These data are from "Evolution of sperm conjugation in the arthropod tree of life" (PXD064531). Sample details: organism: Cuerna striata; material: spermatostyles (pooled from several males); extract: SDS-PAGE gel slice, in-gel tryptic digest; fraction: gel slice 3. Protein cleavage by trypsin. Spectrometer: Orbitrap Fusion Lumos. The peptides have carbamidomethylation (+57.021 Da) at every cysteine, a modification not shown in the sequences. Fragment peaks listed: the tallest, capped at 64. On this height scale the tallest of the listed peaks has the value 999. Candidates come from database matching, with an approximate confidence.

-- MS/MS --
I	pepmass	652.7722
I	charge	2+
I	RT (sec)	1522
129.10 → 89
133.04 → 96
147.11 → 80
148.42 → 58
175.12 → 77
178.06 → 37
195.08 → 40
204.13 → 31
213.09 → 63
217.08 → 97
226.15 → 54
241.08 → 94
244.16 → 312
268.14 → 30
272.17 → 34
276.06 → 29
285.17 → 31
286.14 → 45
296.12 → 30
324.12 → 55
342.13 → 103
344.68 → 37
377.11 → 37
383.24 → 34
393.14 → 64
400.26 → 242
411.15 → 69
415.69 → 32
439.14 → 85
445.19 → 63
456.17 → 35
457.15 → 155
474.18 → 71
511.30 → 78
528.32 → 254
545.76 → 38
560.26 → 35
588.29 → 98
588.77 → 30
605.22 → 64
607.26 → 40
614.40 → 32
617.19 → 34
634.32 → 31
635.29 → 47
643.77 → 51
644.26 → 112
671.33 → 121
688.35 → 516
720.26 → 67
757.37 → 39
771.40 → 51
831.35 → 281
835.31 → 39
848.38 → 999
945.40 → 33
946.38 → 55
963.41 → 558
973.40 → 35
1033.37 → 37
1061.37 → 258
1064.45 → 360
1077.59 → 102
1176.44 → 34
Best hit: [-17.0265]-QETDCCQRPK
Probability correct: 99%
Mass error: +1.0 ppm
Matched intensity: 80%
Bonds covered: 8 of 9
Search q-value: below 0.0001
Ions assigned: 147.11 -> y1, 244.16 -> y2, 400.26 -> y3, 528.32 -> y4, 688.35 -> y5, 344.68 -> y5++, 848.38 -> y6, 963.41 -> y7, 1064.45 -> y8, 241.08 -> b2, 342.13 -> b3, 457.15 -> b4, 617.19 -> b5, 1061.37 -> b8, 129.10 -> y1-H2O, 226.15 -> y2-H2O, 383.24 -> y3-NH3, 511.30 -> y4-NH3, 671.33 -> y5-NH3, 831.35 -> y6-NH3, 945.40 -> y7-H2O, 946.38 -> y7-NH3, 324.12 -> b3-H2O, 439.14 -> b4-H2O, 213.09 -> a2, 1033.37 -> a8, 643.77 -> p-H2O++, 644.26 -> p-NH3++, 217.08 -> internal TD, 276.06 -> internal DC, 285.17 -> internal QR, 377.11 -> internal TDC, 445.19 -> internal CQR, 605.22 -> internal CCQR, 133.04 -> imm. C(cam)